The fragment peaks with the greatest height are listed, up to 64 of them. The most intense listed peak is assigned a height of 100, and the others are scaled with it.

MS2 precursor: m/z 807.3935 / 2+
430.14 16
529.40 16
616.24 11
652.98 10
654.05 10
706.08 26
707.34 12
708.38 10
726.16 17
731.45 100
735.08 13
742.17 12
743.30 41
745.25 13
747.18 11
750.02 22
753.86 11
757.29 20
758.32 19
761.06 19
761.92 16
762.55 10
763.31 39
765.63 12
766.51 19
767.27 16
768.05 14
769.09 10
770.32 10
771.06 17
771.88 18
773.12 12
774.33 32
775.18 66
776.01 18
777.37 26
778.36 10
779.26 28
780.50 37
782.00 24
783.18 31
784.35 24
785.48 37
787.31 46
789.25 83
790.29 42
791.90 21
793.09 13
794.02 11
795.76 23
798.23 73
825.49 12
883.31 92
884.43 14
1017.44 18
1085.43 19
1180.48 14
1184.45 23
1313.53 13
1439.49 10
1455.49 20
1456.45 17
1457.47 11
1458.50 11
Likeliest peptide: (+229.16)-AEVSDTGQYVC(+57.02)R (0.99)
Mass error: +0.4 ppm
Share of listed intensity explained: 28%
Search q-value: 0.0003
Precursor neutral mass: 1612.772 Da
Residues whose order the peaks leave open: T6-Q8, V10-C11
Ions assigned:
430.14 → b2+
529.40 → b3+
616.24 → b4+
707.34 → y5-H2O+
731.45 → b5+
798.23 → precursor-H2O++
883.31 → y7+
884.43 → y7+ isotope
1017.44 → b8+
1085.43 → y9+
1180.48 → b9+
1184.45 → y10+
1313.53 → y11+
1439.49 → b11+

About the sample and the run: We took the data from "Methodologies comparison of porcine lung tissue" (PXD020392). Species: Sus scrofa domesticus. The sample: material: lung tissue; tmt mix: control and hydrogen sulfide inhalation lung samples; fraction: fraction 4. Protease for the digest: trypsin. Acquisition details: instrument Orbitrap Fusion Lumos, fragmentation CID. Fragment m/z values are accurate only to about 0.5.